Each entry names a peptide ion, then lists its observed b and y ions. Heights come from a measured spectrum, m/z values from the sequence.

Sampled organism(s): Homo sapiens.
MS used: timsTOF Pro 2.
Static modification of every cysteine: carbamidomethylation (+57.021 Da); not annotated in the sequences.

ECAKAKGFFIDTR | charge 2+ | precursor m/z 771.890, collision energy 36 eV
504.278:100 [y4]
391.194:65 [y3]
651.346:43 [y5]
276.167:41 [y2]
560.250:31 [b5]
892.435:24 [b8]
983.531:13 [y8]
1039.503:13 [b9]
1152.587:13 [b10]
798.414:6 [y6]
1368.662:5 [b12]

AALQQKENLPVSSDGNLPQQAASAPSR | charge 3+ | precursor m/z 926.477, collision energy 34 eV
498.777:100 [b9²⁺]
793.382:88 [y16²⁺]
563.304:69 [y11²⁺]
1174.596:65 [b23²⁺]
741.383:58 [b14²⁺]
883.463:57 [b8]
506.762:52 [y10²⁺]
359.204:49 [y3]
517.273:43 [y5]
1210.114:42 [b24²⁺]
512.283:41 [b5]
1005.006:41 [y20²⁺]
256.166:40 [b3]
1012.517:35 [y10]
883.458:34 [b17²⁺]
430.241:25 [y4]
996.547:21 [b9]
1125.601:9 [y11]

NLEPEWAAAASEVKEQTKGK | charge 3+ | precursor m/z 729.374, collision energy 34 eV
915.473:100 [y17²⁺]
357.177:30 [b3]
228.134:26 [b2]
602.830:26 [y11²⁺]
802.426:25 [y15²⁺]
673.867:24 [y13²⁺]
709.386:21 [y14²⁺]
332.229:20 [y3]
979.995:20 [y18²⁺]
818.473:16 [y7]
638.349:16 [y12²⁺]
840.389:16 [b7]
1346.727:14 [y13]
1204.653:13 [y11]
523.796:13 [y9²⁺]
866.947:13 [y16²⁺]
1275.690:12 [y12]
561.336:12 [y5]
1046.584:9 [y9]
1133.616:9 [y10]
690.378:9 [y6]
433.277:9 [y4]
917.541:8 [y8]
1417.765:8 [y14]
1036.537:6 [y19²⁺]
1269.575:3 [b12]

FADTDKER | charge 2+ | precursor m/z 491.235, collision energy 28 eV
648.331:100 [y5]
763.358:91 [y6]
834.395:79 [y7]
547.283:76 [y4]
432.257:44 [y3]

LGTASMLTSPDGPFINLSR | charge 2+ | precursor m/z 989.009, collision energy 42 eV
602.362:100 [y5]
489.278:91 [y4]
674.354:83 [b7]
846.483:82 [y7]
862.434:79 [b9]
343.198:69 [b4]
1202.616:66 [y11]
272.160:58 [b3]
561.270:52 [b6]
903.505:48 [y8]
775.402:47 [b8]
749.430:47 [y6]
1074.514:42 [b11]
1115.584:41 [y10]
1488.740:36 [b15]
1131.535:34 [b12]
1303.664:34 [y12]
375.235:29 [y3]
1416.748:28 [y13]
262.151:26 [y2]
430.230:23 [b5]
1602.783:17 [b16]
1018.532:9 [y9]
1375.656:9 [b14]

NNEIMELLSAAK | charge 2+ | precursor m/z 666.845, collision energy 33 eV
862.470:100 [y8]
975.554:83 [y9]
489.303:72 [y5]
229.093:69 [b2]
731.430:59 [y7]
471.220:54 [b4]
602.387:51 [y6]
289.187:39 [y3]
844.387:36 [b7]
1104.597:30 [y10]
358.136:22 [b3]
376.219:21 [y4]

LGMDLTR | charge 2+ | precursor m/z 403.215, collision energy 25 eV
692.340:100 [y6]
635.318:23 [y5]
417.180:23 [b4]
504.278:23 [y4]
389.251:4 [y3]

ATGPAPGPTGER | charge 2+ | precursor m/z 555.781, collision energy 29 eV
713.358:100 [y7]
784.395:16 [y8]
938.469:14 [y10]
616.305:10 [y6]
881.448:10 [y9]
398.203:10 [b5]
559.283:9 [y5]
936.442:5 [b11]
361.183:5 [y3]
552.278:4 [b7]
495.256:4 [b6]
750.378:3 [b9]
1039.517:3 [y11]
807.400:2 [b10]
327.166:1 [b4]

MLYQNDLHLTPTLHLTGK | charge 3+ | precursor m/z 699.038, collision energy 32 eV
925.992:100 [y16²⁺]
866.509:90 [y8]
982.534:88 [y17²⁺]
844.460:86 [y15²⁺]
408.195:67 [b3]
508.237:60 [b8²⁺]
665.896:56 [y12²⁺]
245.132:52 [b2]
433.758:45 [y8²⁺]
946.490:40 [b16²⁺]
615.303:39 [b10²⁺]
780.431:36 [y14²⁺]
305.182:35 [y3]
1080.641:19 [y10]
765.324:11 [b6]